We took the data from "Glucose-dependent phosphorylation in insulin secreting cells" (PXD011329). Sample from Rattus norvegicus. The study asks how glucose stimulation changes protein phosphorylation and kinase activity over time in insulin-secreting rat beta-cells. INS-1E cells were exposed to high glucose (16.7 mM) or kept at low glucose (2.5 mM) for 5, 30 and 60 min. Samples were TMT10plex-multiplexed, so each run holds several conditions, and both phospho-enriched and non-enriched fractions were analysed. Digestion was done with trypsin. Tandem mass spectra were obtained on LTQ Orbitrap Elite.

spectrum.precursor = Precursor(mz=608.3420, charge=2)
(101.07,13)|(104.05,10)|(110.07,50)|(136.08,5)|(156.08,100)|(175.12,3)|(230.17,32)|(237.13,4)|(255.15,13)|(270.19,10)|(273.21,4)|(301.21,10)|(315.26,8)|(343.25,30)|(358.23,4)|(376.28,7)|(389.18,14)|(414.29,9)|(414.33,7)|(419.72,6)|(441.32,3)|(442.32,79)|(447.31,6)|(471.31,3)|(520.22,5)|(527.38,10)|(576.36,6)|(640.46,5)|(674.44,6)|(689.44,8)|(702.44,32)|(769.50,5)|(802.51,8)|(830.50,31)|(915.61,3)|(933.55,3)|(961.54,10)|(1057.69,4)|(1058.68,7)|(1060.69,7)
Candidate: (+229.16)-LVPYQMVH (0.99)
PTMs: a TMT 6/10/11-plex tag on the N-terminus | Elemental formula: C54[13C]4H91N12[15N]O13S | Share of listed intensity explained: 79% | Backbone bonds with an ion: 6 of 7 | From protein: Cytochrome c oxidase subunit 5B, mitochondrial (Cox5b, P12075) | Species: Rattus norvegicus | Measured neutral mass: 1214.669 Da | Order not fixed by the main ion series: P3-Y4
Labelled peaks:
101.07  Q immonium
104.05  M immonium
110.07  H immonium
136.08  Y immonium
156.08  y1
230.17  whole tag
237.13  y2-H2O
255.15  y2
315.26  a1
343.25  b1
389.18  internal PYQ
414.33  a2
442.32  b2
520.22  internal PYQM
674.44  a4
702.44  b4
802.51  a5
830.50  b5
933.55  a6
961.54  b6